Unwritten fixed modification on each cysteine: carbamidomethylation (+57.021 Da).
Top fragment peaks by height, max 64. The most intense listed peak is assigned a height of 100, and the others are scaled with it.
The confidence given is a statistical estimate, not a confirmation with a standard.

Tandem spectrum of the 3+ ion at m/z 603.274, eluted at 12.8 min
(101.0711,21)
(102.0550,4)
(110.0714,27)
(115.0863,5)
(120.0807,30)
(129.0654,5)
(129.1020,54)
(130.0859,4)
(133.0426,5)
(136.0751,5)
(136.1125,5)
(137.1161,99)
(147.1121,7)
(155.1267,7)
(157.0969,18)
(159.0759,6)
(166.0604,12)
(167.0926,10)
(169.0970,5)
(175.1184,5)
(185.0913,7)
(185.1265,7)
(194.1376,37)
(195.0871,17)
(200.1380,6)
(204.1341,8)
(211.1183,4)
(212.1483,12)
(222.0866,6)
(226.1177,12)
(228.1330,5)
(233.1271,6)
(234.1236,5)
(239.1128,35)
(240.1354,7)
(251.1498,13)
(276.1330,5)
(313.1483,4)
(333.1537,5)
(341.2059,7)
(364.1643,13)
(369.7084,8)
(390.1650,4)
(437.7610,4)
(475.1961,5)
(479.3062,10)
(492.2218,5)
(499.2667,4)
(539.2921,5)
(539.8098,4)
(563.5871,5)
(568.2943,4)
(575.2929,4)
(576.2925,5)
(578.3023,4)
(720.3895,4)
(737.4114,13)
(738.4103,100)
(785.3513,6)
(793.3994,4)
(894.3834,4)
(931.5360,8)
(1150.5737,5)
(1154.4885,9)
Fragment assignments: 101.0711: immonium Q, 102.0550: immonium E, 110.0714: immonium H, 129.1020: y(1)-H2O, 130.0859: y(1)-NH3, 133.0426: immonium C(cam), 136.0751: immonium Y, 147.1121: y(1), 204.1341: y(2), 211.1183: a(2), 239.1128: b(2), 364.1643: y(3), 475.1961: y(4)-NH3, 492.2218: y(4), 785.3513: y(13)++, 894.3834: y(7), 1154.4885: y(9)
Likeliest peptide: THTGEKPYECIQCGK (0.98)
Modified residues: only the fixed ones | Formula: C75H118N22O26S2 | Calculated monoisotopic mass: 1806.8029 Da | Matched intensity: 28% | Bond coverage: 7 of 14 | Observed mass: 1806.800 Da | Stretches of unproven order: T1-H2, T3-K6, P7-Y8, E9-I11

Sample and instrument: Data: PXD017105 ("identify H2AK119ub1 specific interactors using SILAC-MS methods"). The sample material stems from Homo sapiens. Sample conditions: strain: HEK293T; material: nuclear extract pull-down; extract: mononucleosome pull-down, in-gel digest; bait: H2AK119ub1 mononucleosome and unmodified H2A mononucleosome mixed. For digestion, trypsin was used. Spectra were recorded on Q Exactive using HCD fragmentation.